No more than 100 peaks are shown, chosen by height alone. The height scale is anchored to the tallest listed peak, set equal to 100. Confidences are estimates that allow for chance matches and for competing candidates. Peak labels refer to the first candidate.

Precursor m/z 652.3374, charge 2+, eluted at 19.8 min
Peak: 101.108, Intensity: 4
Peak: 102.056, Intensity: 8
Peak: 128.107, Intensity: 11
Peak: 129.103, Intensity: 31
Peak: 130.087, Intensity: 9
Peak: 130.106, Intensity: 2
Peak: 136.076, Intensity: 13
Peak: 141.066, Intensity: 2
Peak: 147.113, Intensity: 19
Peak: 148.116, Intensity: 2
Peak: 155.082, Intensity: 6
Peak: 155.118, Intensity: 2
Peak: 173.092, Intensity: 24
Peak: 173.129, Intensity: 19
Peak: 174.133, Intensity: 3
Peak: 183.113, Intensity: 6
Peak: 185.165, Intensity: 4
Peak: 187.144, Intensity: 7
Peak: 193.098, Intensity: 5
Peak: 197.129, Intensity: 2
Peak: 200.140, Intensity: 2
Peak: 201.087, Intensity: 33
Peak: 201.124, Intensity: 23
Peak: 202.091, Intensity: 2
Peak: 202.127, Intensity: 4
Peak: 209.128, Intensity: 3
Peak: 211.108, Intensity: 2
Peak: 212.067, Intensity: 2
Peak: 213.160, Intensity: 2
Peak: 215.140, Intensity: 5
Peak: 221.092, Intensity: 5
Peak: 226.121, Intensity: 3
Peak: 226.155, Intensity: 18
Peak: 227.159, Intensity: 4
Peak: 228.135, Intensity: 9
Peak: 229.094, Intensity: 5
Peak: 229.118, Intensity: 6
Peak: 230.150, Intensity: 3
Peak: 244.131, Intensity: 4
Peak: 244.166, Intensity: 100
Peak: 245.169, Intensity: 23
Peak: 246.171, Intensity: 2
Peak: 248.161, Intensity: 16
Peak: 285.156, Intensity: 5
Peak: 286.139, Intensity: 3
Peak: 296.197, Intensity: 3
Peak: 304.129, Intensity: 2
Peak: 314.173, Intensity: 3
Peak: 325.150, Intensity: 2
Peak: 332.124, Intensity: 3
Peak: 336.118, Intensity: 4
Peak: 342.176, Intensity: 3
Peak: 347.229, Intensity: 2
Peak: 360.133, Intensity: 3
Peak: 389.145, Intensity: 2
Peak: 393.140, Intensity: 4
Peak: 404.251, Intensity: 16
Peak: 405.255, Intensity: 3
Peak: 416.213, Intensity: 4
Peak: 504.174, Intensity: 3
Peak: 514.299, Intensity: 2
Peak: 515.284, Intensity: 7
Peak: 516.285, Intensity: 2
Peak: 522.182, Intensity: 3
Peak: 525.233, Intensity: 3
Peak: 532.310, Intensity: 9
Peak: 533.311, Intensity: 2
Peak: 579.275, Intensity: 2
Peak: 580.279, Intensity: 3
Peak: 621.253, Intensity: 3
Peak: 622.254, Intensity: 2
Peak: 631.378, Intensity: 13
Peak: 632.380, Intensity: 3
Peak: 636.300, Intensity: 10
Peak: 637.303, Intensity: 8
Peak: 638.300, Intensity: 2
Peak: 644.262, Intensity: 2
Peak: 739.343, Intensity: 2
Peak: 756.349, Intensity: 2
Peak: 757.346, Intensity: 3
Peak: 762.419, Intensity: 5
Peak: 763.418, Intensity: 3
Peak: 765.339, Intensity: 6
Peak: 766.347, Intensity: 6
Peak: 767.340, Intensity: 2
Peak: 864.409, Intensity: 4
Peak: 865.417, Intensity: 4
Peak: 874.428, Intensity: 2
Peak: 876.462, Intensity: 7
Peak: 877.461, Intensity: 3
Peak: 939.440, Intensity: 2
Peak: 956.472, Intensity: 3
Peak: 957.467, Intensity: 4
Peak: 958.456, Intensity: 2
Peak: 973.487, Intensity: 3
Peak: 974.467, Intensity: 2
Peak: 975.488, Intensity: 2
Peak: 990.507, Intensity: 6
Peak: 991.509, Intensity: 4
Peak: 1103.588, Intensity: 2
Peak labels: 147.113 -> y1; 248.161 -> y2; 347.229 -> y3; 404.251 -> y4; 532.310 -> y5; 631.378 -> y6; 762.419 -> y7; 876.462 -> y8; 990.507 -> y9; 1103.588 -> y10; 201.087 -> b2; 314.173 -> b3; 129.103 -> y1-H2O; 130.087 -> y1-NH3; 230.150 -> y2-H2O; 514.299 -> y5-H2O; 515.284 -> y5-NH3; 973.487 -> y9-NH3; 525.233 -> b5-NH3; 939.440 -> b9-H2O; 173.092 -> a2; 285.156 -> int VQG; 342.176 -> int LNN; 360.133 -> int NNM; 101.108 -> K immonium; 102.056 -> E immonium; 130.106 -> y1-H2O isotope; 148.116 -> y1 isotope; 202.091 -> b2 isotope; 405.255 -> y4 isotope; 516.285 -> y5-NH3 isotope; 533.311 -> y5 isotope; 632.380 -> y6 isotope; 763.418 -> y7 isotope; 877.461 -> y8 isotope; 991.509 -> y9 isotope
Best hit: AELNNMVQGVTK
P(correct): 99%
PTMs: none | Calculated monoisotopic mass: 1302.6602 Da | Explained intensity: 39% | Backbone bonds with an ion: 10 of 11 | Protein: Large ribosomal subunit protein uL6 (rplF, A0A0K2G9V7) | Residues the ladder does not order: A1-E2
Probably mixed in: VTIDKDNSTIVEGYGDPK, charge 3, m/z 650.99; its peaks: 201.124 -> b2; 244.166 -> y2; 416.213 -> y4; 579.275 -> y5; 636.300 -> y6; 765.339 -> y7; 864.409 -> y8

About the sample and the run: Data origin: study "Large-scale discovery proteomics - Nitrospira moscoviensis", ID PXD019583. Species of origin: Nitrospira moscoviensis. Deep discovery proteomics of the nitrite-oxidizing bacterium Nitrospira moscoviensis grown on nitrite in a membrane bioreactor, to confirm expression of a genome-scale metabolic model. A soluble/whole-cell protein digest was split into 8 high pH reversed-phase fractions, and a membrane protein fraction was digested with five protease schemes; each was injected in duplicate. Digestion was done with trypsin. Source instrument: Q Exactive.